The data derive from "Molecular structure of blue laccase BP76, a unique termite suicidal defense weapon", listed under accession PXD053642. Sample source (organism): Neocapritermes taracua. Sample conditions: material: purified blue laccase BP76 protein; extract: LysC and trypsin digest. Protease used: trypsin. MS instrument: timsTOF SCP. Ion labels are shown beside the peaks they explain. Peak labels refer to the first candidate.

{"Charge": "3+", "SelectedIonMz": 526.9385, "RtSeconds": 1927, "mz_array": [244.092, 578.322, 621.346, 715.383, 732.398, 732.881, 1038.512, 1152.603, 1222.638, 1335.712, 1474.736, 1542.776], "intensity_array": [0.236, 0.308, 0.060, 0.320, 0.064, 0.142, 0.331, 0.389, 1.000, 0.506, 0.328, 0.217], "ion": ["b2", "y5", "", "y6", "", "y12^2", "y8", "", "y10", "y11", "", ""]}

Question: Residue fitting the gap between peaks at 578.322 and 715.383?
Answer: Between the peaks lies a gap of 137.061, matching histidine (H), for which the residue mass is 137.059.

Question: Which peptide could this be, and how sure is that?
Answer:
- NELAIHWHGVFQK (prob. 0.99)

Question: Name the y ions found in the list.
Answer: y5, y6, y8, y10, y11 and y12.

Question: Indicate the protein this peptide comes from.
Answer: Laccase BP76 (A0A0S3AND7), residues 133 to 145.

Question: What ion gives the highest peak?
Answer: m/z 1222.638 is labelled y10, which refers to the last 10 residues (AIHWHGVFQK), charge 1+.

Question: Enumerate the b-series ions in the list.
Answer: b2.